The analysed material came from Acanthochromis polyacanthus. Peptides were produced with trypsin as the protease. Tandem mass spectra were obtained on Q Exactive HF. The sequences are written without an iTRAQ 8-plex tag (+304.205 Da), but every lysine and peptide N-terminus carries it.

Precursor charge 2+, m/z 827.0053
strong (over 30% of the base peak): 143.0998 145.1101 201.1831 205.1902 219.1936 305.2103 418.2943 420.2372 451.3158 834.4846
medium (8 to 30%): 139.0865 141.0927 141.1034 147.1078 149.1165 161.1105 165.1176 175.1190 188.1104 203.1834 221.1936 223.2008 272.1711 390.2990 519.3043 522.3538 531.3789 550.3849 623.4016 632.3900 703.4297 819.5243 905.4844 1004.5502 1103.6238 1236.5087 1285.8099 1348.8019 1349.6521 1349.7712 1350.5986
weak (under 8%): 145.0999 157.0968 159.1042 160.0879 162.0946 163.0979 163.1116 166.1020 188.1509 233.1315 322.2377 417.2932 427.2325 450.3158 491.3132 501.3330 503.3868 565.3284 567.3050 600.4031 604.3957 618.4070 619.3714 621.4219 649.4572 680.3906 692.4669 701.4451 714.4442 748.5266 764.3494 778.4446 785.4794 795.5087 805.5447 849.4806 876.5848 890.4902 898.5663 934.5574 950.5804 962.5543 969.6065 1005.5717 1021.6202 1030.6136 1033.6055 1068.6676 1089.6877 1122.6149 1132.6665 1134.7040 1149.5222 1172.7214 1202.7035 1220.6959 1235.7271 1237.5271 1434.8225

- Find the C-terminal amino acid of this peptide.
  Residue: lysine (K).

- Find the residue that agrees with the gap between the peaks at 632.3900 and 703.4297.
  The gap comes to 71.0397. The residue that fits is alanine (A), residue mass 71.0371.

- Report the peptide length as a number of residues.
  Length: 10 residues.

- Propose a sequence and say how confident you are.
  1. DVLASDVVVK [confident, 99%]

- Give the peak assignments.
  305.2103	tag ion
420.2372	b1
451.3158	y1
491.3132	a2
519.3043	b2
550.3849	y2
604.3957	a3
632.3900	b3
649.4572	y3
703.4297	b4
748.5266	y4
905.4844	b6
950.5804	y6
1004.5502	b7
1021.6202	y7
1103.6238	b8
1134.7040	y8
1202.7035	b9
Further peaks fit a co-eluting peptide: LLSTDPVTAK (2+), giving y2 522.3538, b2 531.3789, b3 618.4070, y3 623.4016, y5 819.5243, b5 834.4846